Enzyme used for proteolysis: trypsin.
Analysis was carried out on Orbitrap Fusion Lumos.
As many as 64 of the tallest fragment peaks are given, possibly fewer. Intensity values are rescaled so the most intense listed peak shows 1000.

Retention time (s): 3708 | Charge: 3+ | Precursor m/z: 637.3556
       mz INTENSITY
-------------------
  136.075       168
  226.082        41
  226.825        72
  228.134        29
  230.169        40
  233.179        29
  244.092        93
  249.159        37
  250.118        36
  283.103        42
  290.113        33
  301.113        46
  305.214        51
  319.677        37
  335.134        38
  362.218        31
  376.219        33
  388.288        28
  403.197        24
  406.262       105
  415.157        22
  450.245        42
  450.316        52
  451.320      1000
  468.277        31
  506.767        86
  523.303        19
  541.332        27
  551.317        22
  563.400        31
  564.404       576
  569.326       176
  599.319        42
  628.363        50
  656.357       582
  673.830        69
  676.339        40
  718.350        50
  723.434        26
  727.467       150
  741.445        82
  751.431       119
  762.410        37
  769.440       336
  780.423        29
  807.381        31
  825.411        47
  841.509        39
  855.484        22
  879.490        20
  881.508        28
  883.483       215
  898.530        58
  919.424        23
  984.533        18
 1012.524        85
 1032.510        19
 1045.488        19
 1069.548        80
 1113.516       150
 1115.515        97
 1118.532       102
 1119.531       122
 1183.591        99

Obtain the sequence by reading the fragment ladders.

Precursor at m/z 637.3556 and 3+, hence neutral mass 1909.045 Da.

In the y series, reading runs from the C-terminus and begins at water plus a proton (19.018):
y1 451.320: +432.302 = K(+304.21)
y2 564.404: +113.084 = L/I
y3 727.467: +163.063 = Y
y4 841.509: +114.042 = N
y5 898.530: +57.021 = G
Final y -> MH+: 1011.52 = a gap of unknown composition

Series: b; read from: N-terminus; start: a proton (1.007):
b1 406.262: +405.255 = T with the terminal +304.21
b2 569.326: +163.064 = Y
b3 656.357: +87.031 = S
b4 769.440: +113.083 = L/I
b5 883.483: +114.043 = N
b6 1012.524: +129.041 = E
b7 1069.548: +57.024 = G
b8 1183.591: +114.043 = N
Remaining mass between the last b ion and MH+ - H2O: 708.45 = a gap of unknown composition

Result: (+304.21)-TYSINEGNYIK(+304.21), 1909.044 Da (calculated). The masses do not tell L from I, so that choice is not read from the ladders.

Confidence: high, 99%
Peaks accounted for: {"y1 +K(+304.21)": 451.320, "y2 +I": 564.404, "y3 +Y": 727.467, "y4 +N": 841.509, "y5 +G": 898.530, "b1 +(+304.21)-T": 406.262, "b2 +Y": 569.326, "b3 +S": 656.357, "b4 +I": 769.440, "b5 +N": 883.483, "b6 +E": 1012.524, "b7 +G": 1069.548, "b8 +N": 1183.591, "y5-NH3": 881.508, "b2-H2O": 551.317, "b4-H2O": 751.431, "a2": 541.332, "a3": 628.363, "a4": 741.445, "a5": 855.484, "a6": 984.533, "int NE-H2O": 226.082, "int IN": 228.134, "int NE": 244.092, "int NEG-H2O": 283.103, "int NEG": 301.113, "int GNY": 335.134, "int NEGN": 415.157, "immonium Y": 136.075, "tag ion": 305.214}
Apparently also in the isolation window: (+304.21)-YMPEFAGR (2+, m/z 637.83): y4 450.245, b2 599.319, y6 676.339, y7 807.381, b4 825.411